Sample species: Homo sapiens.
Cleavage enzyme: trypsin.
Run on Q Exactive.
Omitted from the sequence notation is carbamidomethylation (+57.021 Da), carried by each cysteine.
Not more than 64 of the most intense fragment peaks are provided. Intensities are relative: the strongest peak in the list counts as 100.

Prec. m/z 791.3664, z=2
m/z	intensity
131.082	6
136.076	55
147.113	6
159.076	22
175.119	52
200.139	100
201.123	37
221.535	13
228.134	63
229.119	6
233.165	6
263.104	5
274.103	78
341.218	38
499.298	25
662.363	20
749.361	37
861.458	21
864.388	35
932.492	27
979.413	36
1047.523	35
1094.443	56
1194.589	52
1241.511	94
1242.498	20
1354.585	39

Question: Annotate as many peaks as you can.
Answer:
y1 175.119
y6 749.361
y7 864.388
y8 979.413
y9 1094.443
y10 1241.511
y11 1354.585
b2 228.134
b3 341.218
a2 200.139
int(FN(+0.98)) 263.104

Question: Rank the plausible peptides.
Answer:
1) NLLFN(+0.98)DN(+0.98)TECLAR - 0.99

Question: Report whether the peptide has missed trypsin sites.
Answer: No missed cleavages.

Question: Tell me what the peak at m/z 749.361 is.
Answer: You are looking at y6 at m/z 749.361, which corresponds to the last 6 residues (TECLAR), charge 1+.

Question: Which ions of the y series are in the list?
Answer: y1, y6, y7, y8, y9, y10 and y11.